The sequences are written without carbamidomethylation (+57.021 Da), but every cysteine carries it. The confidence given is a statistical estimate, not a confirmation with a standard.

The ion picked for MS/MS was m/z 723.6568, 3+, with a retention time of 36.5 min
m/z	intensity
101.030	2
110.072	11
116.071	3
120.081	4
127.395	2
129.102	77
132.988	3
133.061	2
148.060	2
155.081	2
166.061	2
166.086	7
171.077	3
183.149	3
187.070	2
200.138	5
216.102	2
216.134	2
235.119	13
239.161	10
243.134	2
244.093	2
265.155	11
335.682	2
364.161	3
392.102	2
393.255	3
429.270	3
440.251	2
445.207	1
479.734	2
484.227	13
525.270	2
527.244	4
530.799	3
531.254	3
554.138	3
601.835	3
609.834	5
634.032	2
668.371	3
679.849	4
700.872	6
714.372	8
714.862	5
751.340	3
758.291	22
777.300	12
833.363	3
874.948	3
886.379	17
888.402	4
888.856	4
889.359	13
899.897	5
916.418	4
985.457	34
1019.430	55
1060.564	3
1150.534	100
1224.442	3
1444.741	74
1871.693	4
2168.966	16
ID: LEKCCAAADPHECYAKVF
Certainty: 99%
Chemical formula: C93H141N25O29S3
Cleavages seen: 9 of 17
Measured neutral mass: 2167.949 Da
Residues whose order the peaks leave open: L1-E2, K3-C4, C5-A7, A8-D9, E12-A15
Fragment assignments: 166.09 is y1; 265.16 is y2; 916.42 is y7; 527.24 is y8²⁺; 1150.53 is y9; 243.13 is b2; 531.25 is b4; 833.36 is b7; 1019.43 is b9; 888.86 is b15²⁺; 2168.97 is p; 364.16 is PHE internal; 392.10 is CCA internal; 758.29 is PHECYA internal; 110.07 is immonium H; 120.08 is immonium F

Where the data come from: Sample from Homo sapiens. Sample details: material: blood plasma; extract: acetonitrile precipitation and HLB solid-phase extraction (peptides). Enzyme: none (no digestion step). Data acquired on Q Exactive.